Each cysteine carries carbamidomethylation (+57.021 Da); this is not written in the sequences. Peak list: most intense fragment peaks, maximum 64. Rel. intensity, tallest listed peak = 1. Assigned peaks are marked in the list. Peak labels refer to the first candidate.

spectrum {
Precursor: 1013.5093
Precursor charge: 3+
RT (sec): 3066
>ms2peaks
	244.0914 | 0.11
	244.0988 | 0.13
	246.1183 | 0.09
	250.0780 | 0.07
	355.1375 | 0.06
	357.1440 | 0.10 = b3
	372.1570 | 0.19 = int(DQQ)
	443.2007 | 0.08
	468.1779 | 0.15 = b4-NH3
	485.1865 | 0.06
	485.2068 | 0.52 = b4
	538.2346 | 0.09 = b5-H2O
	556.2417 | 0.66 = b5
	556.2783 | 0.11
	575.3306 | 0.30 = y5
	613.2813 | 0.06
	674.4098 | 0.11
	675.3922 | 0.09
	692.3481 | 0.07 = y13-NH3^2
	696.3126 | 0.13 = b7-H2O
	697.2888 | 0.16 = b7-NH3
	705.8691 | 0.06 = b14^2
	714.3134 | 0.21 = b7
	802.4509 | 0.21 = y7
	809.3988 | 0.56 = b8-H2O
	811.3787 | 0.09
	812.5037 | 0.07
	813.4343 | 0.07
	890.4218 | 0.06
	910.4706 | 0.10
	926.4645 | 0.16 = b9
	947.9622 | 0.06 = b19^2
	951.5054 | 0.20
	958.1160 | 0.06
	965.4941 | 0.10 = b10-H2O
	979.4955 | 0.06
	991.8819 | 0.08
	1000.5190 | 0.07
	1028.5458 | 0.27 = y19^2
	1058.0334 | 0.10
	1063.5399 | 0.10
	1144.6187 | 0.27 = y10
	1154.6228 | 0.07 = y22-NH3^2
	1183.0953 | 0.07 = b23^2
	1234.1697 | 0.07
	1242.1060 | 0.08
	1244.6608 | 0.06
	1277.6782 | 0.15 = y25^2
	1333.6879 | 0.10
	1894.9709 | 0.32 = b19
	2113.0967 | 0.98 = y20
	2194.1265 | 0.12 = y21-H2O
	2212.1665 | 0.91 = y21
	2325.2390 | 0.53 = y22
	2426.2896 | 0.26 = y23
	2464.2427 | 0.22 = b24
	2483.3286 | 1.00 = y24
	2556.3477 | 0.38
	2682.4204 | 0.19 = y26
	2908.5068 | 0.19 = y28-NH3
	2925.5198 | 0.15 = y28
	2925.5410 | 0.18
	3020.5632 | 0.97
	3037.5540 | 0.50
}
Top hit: [+42.0106]-ADQQAGTIVGGVRDIDANANDLQVESLAR, probability 0.90
Modified residues: acetylation on the N-terminus; Calculated monoisotopic mass: 3037.5065 Da; Matched intensity: 68%; Bond coverage: 14 of 28; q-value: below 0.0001; Source protein: Cysteine proteinase inhibitor 1 (CYS1, Q945Q1); Order not shown by the fragments: D2-Q3, G11-D14, I15-A19, N20-L22, E25-R29

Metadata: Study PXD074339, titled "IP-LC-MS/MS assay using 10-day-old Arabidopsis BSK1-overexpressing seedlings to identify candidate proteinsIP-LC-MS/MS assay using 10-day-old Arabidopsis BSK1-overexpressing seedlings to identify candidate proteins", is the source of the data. The sample was sourced from Arabidopsis thaliana. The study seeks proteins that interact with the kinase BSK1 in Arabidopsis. Experimental condition: material: seedlings; time: 10 days; extract: anti-GFP immunoprecipitation. The sample was digested using trypsin. MS2 spectra: CID, acquired on timsTOF Pro.